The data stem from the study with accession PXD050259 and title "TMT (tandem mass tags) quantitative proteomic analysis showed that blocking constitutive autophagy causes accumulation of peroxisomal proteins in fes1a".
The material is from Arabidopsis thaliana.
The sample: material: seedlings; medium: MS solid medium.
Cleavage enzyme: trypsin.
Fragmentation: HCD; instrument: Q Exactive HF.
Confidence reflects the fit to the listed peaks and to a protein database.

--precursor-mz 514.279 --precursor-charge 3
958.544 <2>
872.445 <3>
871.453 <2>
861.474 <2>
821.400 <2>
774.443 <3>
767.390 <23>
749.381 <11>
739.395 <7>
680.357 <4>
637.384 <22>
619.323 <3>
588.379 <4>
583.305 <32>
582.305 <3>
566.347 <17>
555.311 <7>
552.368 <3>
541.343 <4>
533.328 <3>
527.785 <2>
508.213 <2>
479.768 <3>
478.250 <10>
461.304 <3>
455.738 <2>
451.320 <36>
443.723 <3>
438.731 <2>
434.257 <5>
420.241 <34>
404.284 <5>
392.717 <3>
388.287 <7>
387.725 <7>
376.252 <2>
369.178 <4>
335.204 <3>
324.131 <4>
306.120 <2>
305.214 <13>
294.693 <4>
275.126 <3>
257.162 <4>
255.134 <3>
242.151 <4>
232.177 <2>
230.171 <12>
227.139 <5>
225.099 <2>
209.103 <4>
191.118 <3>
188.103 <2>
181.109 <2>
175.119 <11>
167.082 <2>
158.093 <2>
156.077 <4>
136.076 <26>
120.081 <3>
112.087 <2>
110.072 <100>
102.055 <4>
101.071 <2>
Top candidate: [+304.2071]-DYPSHADK[+304.2071]
Conf.: secure, 99%
Not ruled out: none
Mods: a TMTpro tag on the N-terminus and a TMTpro tag on K8 | Chemical formula: C56[13C]14H107N13[15N]4O21 | Theoretical neutral mass: 1539.8179 Da | Explained intensity: 71% | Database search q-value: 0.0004 | Precursor neutral mass: 1539.815 Da | Stretches of unproven order: none
Ions assigned: [(110.072, "imm(H)"), (451.320, "y1"), (420.241, "b1"), (583.305, "b2"), (136.076, "imm(Y)"), (767.390, "b4"), (637.384, "y3"), (566.347, "y2"), (305.214, "whole tag"), (749.381, "b4-H2O"), (555.311, "a2"), (739.395, "a4"), (387.725, "y4++"), (680.357, "b3"), (209.103, "int(HA)"), (324.131, "int(HAD)"), (774.443, "y4"), (443.723, "b5-H2O++"), (479.768, "y6++"), (861.474, "y5"), (181.109, "int(HA-CO)"), (508.213, "int(PSHAD)"), (225.099, "int(SH)")]